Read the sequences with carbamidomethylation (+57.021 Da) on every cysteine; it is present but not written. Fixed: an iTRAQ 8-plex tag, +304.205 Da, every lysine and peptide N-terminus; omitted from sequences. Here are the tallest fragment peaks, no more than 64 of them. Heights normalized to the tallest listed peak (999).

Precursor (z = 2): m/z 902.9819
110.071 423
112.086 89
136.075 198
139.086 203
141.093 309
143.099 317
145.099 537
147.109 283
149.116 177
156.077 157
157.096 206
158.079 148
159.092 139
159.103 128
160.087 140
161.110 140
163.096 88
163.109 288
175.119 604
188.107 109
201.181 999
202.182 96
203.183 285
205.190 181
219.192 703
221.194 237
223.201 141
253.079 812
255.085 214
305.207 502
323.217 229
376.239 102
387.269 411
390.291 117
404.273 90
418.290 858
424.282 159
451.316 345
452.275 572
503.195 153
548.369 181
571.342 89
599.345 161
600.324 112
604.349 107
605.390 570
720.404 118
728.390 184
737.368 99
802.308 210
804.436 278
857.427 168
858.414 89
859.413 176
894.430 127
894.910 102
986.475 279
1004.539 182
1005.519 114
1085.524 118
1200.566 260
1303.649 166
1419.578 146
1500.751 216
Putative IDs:
1) FFEEEVDGPK	0.99
Modified residues: only the fixed ones
Elemental formula: C69[13C]14H125N17[15N]2O25
Calculated monoisotopic mass: 1803.9504 Da
Matched intensity: 20%
Cleavages seen: 9 of 9
Protein: Uncharacterized protein (C7M84_000468, A0A3R7PS20)
Position in protein: 114-123
Stretches of unproven order: none
Fragment ions: 424.282 (a1); 451.316 (y1); 452.275 (b1); 548.369 (y2); 571.342 (a2); 599.345 (b2); 605.390 (y3); 720.404 (y4); 728.390 (b3); 857.427 (b4); 986.475 (b5); 1085.524 (b6); 1200.566 (b7)

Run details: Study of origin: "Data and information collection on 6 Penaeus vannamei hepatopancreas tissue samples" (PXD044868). Sample organism: Penaeus vannamei. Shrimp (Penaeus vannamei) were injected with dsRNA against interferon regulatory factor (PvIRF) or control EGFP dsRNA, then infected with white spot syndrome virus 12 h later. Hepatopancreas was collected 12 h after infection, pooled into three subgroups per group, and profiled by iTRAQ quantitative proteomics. Digested with trypsin. Acquisition was done on Q Exactive HF.